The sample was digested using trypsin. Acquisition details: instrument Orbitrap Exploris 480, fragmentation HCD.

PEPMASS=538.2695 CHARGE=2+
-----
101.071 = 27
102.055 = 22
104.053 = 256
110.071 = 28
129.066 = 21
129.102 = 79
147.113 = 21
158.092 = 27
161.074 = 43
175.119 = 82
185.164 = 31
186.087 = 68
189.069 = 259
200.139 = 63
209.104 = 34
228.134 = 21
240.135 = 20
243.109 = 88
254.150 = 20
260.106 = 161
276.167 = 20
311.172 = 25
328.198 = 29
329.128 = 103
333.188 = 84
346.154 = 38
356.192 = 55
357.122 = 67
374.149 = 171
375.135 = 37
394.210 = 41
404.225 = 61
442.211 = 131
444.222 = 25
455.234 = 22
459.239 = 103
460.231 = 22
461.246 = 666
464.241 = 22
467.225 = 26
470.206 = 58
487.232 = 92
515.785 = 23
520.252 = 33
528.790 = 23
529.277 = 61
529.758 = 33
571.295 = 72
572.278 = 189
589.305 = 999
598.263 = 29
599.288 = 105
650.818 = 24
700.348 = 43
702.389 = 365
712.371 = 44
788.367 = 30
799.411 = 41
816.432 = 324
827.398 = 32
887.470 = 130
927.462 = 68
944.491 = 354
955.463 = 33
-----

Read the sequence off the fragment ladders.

Precursor m/z 538.2695 at 2+ works out to 1074.524 Da neutral mass.

From the C-terminus, the y series, with water plus one proton (19.018) as its origin:
y1 175.119: +156.101 = R
y2 276.167: +101.048 = T
y3 333.188: +57.021 = G
y4 404.225: +71.037 = A
y5 461.246: +57.021 = G
y6 589.305: +128.059 = Q
y7 702.389: +113.084 = L/I
y8 816.432: +114.043 = N
y9 887.470: +71.038 = A
y10 944.491: +57.021 = G
Final y -> MH+: 131.04 = M

Series: b; read from: N-terminus; start: a proton (1.007):
b2 189.069: +188.062 = a gap that may be G + M, or S + T (this step gives no order)
b3 260.106: +71.037 = A
b4 374.149: +114.043 = N
b5 487.232: +113.083 = L/I

The matching peptide is MGANIQGAGTR; 1074.524 Da is its calculated mass. The mass differences alone cannot distinguish L from I.

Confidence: 99%
Labelled peaks: 101.071: immonium Q, 104.053: immonium M, 129.066: int(GA), 158.092: y1-17, 161.074: a2, 175.119: y1, 186.087: int(AN), 189.069: b2, 200.139: int(NI-28), 228.134: int(NI), 243.109: int(GAN), 260.106: b3, 276.167: y2, 333.188: y3, 346.154: a4, 356.192: int(NIQ), 357.122: b4-17, 374.149: b4, 404.225: y4, 444.222: y5-17, 459.239: a5, 461.246: y5, 470.206: b5-17, 487.232: b5, 529.758: parent-17^2, 571.295: y6-18, 572.278: y6-17, 589.305: y6, 598.263: b6-17, 702.389: y7, 799.411: y8-17, 816.432: y8, 887.470: y9, 927.462: y10-17, 944.491: y10